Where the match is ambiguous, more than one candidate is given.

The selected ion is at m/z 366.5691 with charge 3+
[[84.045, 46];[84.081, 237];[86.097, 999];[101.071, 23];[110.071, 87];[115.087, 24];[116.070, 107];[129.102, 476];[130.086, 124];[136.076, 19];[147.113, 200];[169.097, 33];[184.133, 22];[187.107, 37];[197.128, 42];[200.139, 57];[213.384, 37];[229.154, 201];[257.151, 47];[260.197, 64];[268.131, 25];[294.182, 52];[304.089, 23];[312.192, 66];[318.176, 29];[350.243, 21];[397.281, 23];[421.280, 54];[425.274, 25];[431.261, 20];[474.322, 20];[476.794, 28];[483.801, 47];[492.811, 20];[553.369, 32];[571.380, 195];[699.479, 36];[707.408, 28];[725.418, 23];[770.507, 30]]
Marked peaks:
* 147.113 = y1 +K
* 260.197 = y2 +I
* 474.322 = y4 +TI
* 571.380 = y5 +P
* 699.479 = y6 +K
* 350.243 = y6^2
* 770.507 = y7 +A
* 421.280 = y8^2 +A
* 492.811 = y9^2 +E[+14.0157]
* 257.151 = b2 +IE[+14.0157]
* 725.418 = b7
* 129.102 = y1-18
* 130.086 = y1-17
* 553.369 = y5-18
* 483.801 = y9-18^2
* 707.408 = b7-18
* 229.154 = a2
* 200.139 = int AK
* 294.182 = int PTI-18
* 312.192 = int PTI
* 425.274 = int PTII
* 84.081 = immonium K-17
* 86.097 = immonium L/I
Potential peptides:
1. IE[+14.0157]AAKPTIIK: 90%
Mods: methylation on E2
Elemental formula: C51H92N12O14
Calculated monoisotopic mass: 1096.6856 Da
Share of listed intensity explained: 83%
Cleavages seen: 9 of 9
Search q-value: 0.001
Observed mass: 1096.685 Da

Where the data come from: The sample was sourced from Maribacter sp. MAR_2009_72. Sample conditions: strain: MAR_2009_72 (DSM 29384); material: cells; medium: HaHa_100V with 0.3 g/L casamino acids; treatment: galactose; dose: 2 g/L; time: harvest at OD600 0.25. Peptides were generated by digestion with trypsin. MS/MS on Q Exactive HF, fragmentation by HCD.